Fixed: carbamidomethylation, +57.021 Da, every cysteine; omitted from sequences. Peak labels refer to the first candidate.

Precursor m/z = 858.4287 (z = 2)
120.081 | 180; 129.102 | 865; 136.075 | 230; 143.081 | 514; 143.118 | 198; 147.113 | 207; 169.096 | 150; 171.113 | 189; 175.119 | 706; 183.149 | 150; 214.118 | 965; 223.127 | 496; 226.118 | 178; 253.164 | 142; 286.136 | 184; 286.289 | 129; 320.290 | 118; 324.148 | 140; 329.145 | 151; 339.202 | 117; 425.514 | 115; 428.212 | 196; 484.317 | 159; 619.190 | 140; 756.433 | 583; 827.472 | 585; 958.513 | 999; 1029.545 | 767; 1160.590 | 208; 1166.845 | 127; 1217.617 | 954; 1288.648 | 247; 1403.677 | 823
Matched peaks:
175.119  y1
484.317  y4
756.433  y7
827.472  y8
958.513  y9
1029.545  y10
1160.590  y11
1217.617  y12
1288.648  y13
1403.677  y14
143.081  b2
214.118  b3
428.212  b5
143.118  internal-AV-CO
171.113  internal-AV
Sequence: AAAVDAGMAMAGQSPVLR
ID confidence: confident
Modified residues: none
Formula: C71H122N22O23S2
Mass error: -3.9 ppm
Protein: Polypyrimidine tract-binding protein 1 (Ptbp1, P17225)
Position in protein: 167-184
Protein's organism: Mus musculus
Observed mass: 1714.843 Da
Stretches of unproven order: G12-S14, P15-L17

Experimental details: Source organism: Mus musculus. Digested with trypsin. Instrument: Q Exactive HF (fragmentation by HCD).